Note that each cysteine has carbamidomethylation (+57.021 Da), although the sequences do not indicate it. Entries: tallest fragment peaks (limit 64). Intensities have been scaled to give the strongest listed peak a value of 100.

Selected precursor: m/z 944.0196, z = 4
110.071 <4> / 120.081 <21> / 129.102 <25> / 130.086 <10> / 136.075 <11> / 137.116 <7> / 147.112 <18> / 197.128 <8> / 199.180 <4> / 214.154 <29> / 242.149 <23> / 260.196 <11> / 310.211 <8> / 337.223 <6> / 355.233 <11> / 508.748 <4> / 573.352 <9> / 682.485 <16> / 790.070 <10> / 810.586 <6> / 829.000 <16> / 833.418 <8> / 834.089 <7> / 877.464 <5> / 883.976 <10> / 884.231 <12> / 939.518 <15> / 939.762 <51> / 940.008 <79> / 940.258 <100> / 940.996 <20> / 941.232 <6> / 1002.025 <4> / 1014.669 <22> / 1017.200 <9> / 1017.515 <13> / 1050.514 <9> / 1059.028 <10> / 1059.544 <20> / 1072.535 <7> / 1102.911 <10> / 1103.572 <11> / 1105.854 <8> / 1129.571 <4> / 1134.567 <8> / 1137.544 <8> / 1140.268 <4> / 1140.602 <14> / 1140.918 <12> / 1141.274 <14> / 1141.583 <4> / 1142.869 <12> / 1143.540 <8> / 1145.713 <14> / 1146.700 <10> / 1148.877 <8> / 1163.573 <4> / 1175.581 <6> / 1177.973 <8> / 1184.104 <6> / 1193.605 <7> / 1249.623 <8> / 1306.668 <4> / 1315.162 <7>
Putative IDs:
1. QIILEKEETEELKRFDDPGLMLMGFKPLVLLK (confidence 0.90)
Modifications: none
Chemical formula: C173H286N40O49S2
Monoisotopic mass: 3772.0559 Da
Mass error: -1.7 ppm
Bond coverage: 9 of 31
Protein: X-ray repair cross-complementing protein 6 (XRCC6, P12956)
Residues: 326-357
Precursor neutral mass: 3772.049 Da
Order taken from the database: Q1-I2, L4-D17, P18-L22, G24-F25, P27-L30
Assigned peaks: 147.112 (y(1)+); 260.196 (y(2)+); 682.485 (y(6)+); 810.586 (y(7)+); 1014.669 (y(9)+); 1145.713 (y(10)+); 573.352 (y(10)++); 829.000 (y(15)++); 1140.268 (y(29)+++); 1177.973 (y(30)+++); 242.149 (b(2)+); 355.233 (b(3)+); 1059.028 (b(17)++); 129.102 (y(1)-H2O+); 130.086 (y(1)-NH3+); 337.223 (b(3)-H2O+); 1050.514 (b(17)-NH3++); 1184.104 (b(20)-NH3++); 1249.623 (b(21)-NH3++); 214.154 (a(2)+); 939.518 (prec-H2O++++); 939.762 (prec-NH3++++); 310.211 (int(PLV)); 120.081 (imm F); 940.008 (prec-NH3++++ isotope); 940.258 (prec-NH3++++ 2nd isotope); 1140.602 (y(29)+++ isotope)

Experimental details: The sample material stems from Homo sapiens. Experimental condition: extract: whole proteome; method: triplex SILAC (light/medium/heavy), basic reversed-phase fractionation, Q Exactive; silac mix: light lenalidomide 1 uM, medium lenalidomide 10 uM, heavy DMSO; fraction: 07. Digestion: trypsin. Spectra were acquired by HCD fragmentation.